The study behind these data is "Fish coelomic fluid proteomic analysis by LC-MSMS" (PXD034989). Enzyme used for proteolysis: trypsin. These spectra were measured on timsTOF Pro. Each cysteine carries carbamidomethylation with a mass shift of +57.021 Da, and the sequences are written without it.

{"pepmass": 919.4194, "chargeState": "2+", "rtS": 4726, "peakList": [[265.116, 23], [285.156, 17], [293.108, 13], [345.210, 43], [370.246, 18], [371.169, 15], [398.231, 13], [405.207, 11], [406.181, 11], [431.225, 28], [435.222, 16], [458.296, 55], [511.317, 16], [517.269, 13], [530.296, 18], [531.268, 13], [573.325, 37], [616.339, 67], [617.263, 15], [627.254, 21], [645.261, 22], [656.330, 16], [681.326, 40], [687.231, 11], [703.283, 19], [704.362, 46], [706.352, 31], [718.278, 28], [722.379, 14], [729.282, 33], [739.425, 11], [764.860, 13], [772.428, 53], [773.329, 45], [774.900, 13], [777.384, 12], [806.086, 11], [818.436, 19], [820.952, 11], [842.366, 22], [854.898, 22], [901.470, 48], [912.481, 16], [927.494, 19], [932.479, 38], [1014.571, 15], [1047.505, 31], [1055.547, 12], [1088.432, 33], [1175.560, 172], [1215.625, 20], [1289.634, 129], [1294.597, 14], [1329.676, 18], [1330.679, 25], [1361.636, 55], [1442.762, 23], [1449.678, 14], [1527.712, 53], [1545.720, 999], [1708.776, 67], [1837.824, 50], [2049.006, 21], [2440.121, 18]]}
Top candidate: EYPSWGADDLMDLPTK (confident)
Modifications: none; Chemical formula: C82H120N18O28S; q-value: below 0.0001; Stretches of unproven order: P3-S4, G6-A7, D9-L10, P14-K16
Explained peaks:
| m/z | ion |
|---|---|
| 265.116 | a2 |
| 293.108 | b2 |
| 345.210 | y3 |
| 371.169 | int PSW |
| 458.296 | y4 |
| 573.325 | y5 |
| 645.261 | b5-18 |
| 681.326 | y12^2 |
| 704.362 | y6 |
| 764.860 | y14-17^2 |
| 773.329 | b7-18 |
| 854.898 | y15^2 |
| 932.479 | y8 |
| 1047.505 | y9 |
| 1175.560 | y11 |
| 1361.636 | y12 |
| 1527.712 | y14-18 |
| 1545.720 | y14 |
| 1708.776 | y15 |
| 1837.824 | p |